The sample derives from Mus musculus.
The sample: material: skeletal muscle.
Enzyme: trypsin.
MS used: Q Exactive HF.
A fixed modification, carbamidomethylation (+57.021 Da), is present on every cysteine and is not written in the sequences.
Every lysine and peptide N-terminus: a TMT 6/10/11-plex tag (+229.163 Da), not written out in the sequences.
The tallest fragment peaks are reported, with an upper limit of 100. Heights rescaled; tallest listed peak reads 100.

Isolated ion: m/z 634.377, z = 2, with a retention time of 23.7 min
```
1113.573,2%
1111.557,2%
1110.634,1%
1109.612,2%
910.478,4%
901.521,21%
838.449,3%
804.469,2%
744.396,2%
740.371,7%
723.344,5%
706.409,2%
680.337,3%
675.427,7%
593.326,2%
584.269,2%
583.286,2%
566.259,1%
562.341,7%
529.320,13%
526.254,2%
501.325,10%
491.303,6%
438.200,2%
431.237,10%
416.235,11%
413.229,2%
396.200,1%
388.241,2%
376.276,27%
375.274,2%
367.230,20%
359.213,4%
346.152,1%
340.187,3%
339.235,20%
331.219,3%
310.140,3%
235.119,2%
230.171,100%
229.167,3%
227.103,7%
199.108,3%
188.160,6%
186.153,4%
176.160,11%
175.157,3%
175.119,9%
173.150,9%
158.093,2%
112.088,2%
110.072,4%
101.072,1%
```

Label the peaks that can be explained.
y1 at 376.276 | y2 at 491.303 | y3 at 562.341 | y4 at 675.427 | y5 at 804.469 | y6 at 901.521 | b1 at 367.230 | b3 at 593.326 | b4 at 706.409 | a1 at 339.235 | int PEL at 340.187 | int PELAD at 526.254 | H immonium at 110.072 | cleaved tag at 230.171

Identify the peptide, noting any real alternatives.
{"HPELADK": "99%"}
Apparently also in the isolation window: EGIPPDQQR/2 at m/z 634.85, with y1 at 175.119 | b2 at 416.235 | y3 at 431.237 | b3 at 529.320 | y6 at 740.371 | b6 at 838.449 | y8 at 910.478